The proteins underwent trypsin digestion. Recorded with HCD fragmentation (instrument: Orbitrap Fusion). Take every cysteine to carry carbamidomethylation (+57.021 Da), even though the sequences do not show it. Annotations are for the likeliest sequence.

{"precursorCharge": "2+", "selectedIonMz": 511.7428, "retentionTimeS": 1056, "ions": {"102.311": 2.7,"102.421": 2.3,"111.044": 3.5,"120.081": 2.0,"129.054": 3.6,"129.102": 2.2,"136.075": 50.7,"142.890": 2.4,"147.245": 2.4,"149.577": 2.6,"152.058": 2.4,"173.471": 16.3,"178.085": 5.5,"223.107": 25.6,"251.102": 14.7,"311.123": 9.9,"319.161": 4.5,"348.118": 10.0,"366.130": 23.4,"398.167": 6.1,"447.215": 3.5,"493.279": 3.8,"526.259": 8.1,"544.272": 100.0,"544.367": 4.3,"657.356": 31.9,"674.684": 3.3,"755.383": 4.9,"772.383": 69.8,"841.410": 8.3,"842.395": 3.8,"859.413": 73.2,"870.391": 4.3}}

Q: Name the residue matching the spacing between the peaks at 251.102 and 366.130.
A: Gap 115.028: aspartate (D), residue mass 115.027.

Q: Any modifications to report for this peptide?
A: Negative.

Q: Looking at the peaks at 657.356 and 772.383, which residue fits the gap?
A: The two peaks differ by 115.027; this matches aspartate (D), residue mass 115.027.

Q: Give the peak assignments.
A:
y5 544.272
y8 859.413
y7 772.383
immonium Y 136.075
y6 657.356
a2 223.107
b3 366.130
b2 251.102
b3-H2O 348.118
y8-H2O 841.410
y5-H2O 526.259
internal-PQGD 398.167
y3 319.161
y8-NH3 842.395
y4 447.215
y1-H2O 129.102

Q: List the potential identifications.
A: {"YSDLPQGDK": "high"}